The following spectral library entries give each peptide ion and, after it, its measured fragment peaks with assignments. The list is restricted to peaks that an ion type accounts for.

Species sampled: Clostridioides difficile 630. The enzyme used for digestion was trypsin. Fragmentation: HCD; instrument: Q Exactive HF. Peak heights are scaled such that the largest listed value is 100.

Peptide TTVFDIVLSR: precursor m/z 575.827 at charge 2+
120.081; 21.9 <imm F>
173.129; 8.7 <TV-CO internal>
175.106; 22.9 <a2>
175.119; 5.4 <y1>
183.113; 1.3 <TV-H2O internal>
185.092; 45.7 <b2-H2O>
201.124; 6.8 <TV internal>
203.103; 27.2 <b2>
213.161; 2.7 <IV internal>
219.150; 11.6 <VF-CO internal>
229.118; 1.7 <DI internal>
235.107; 3.1 <FD-CO internal>
245.126; 4.3 <y2-NH3>
247.145; 4.1 <VF internal>
262.150; 9.3 <y2>
263.103; 4.7 <FD internal>
284.161; 29.6 <b3-H2O>
302.172; 3.7 <b3>
328.186; 3.2 <DIV internal>
358.209; 4.0 <y3-NH3>
362.171; 8.8 <VFD internal>
375.235; 11.1 <y3>
376.189; 5.6 <FDI internal>
457.278; 1.2 <y4-NH3>
474.304; 22.1 <y4>
475.255; 3.8 <VFDI internal>
564.265; 1.2 <b5>
587.388; 45.4 <y5>
702.415; 54.3 <y6>
831.475; 1.4 <y7-H2O>
832.463; 1.3 <y7-NH3>
849.483; 100.0 <y7>
948.553; 51.8 <y8>
1049.594; 1.3 <y9>
Confidence in the match: 99%

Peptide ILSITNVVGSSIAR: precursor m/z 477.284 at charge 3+
173.128; 8.2 <LS-CO internal>
175.119; 9.0 <y1>
199.181; 11.7 <a2>
201.123; 5.9 <LS internal>
216.098; 10.1 <TN internal>
227.176; 7.0 <b2>
246.156; 2.3 <y2>
296.197; 2.5 <b3-H2O>
315.167; 2.9 <TNV internal>
359.241; 2.9 <y3>
446.275; 7.1 <y4>
493.278; 2.1 <y10-H2O^2>
533.305; 9.2 <y5>
572.317; 5.7 <y6-H2O>
590.326; 100.0 <y6>
624.372; 3.8 <b6-H2O>
642.383; 7.7 <b6>
671.383; 2.3 <y7-H2O>
689.394; 36.6 <y7>
741.454; 5.5 <b7>
788.467; 2.4 <y8>
1003.549; 1.9 <y10>
Confidence in the match: 99%

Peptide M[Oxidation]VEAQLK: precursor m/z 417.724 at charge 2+
101.072; 9.4 <imm Q>
102.056; 11.5 <imm E>
129.103; 100.0 <y1-H2O>
130.087; 44.5 <y1-NH3>
147.113; 53.0 <y1>
183.113; 8.3 <b2-CH4SO>
219.116; 49.3 <a2>
247.111; 7.8 <b2>
260.197; 25.3 <y2>
371.231; 4.8 <y3-NH3>
385.725; 37.2 <p-CH4SO^2>
459.294; 20.0 <y4>
570.328; 8.3 <y5-H2O>
588.337; 38.3 <y5>
687.404; 8.7 <y6>
Confidence in the match: 99%

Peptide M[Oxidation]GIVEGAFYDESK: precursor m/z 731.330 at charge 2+
120.082; 8.1 <imm F>
129.103; 11.9 <y1-H2O>
130.086; 3.9 <y1-NH3>
136.076; 8.1 <imm Y>
141.066; 8.4 <b2-CH4SO>
147.113; 4.9 <y1>
177.070; 9.5 <a2>
205.064; 50.3 <b2>
216.134; 1.8 <y2-H2O>
229.117; 1.8 <VE internal>
234.145; 11.3 <y2>
254.150; 25.9 <b3-CH4SO>
258.109; 1.7 <EGA internal>
276.134; 3.6 <GAF internal>
279.098; 1.5 <YD internal>
286.141; 1.8 <VEG internal>
290.153; 26.3 <a3>
300.138; 4.0 <b3-H2O>
318.149; 100.0 <b3>
345.180; 8.7 <y3-H2O>
353.219; 2.1 <b4-CH4SO>
363.185; 7.2 <y3>
389.222; 3.7 <a4>
405.180; 2.1 <EGAF internal>
408.140; 1.7 <YDE internal>
417.218; 3.8 <b4>
426.166; 5.0 <FYD internal>
478.215; 18.0 <y4>
641.279; 18.7 <y5>
788.347; 17.2 <y6>
859.377; 7.1 <y7>
916.404; 40.3 <y8>
1027.436; 11.7 <y9-H2O>
1045.448; 32.7 <y9>
1144.516; 48.7 <y10>
1257.603; 3.7 <y11>
Confidence in the match: 99%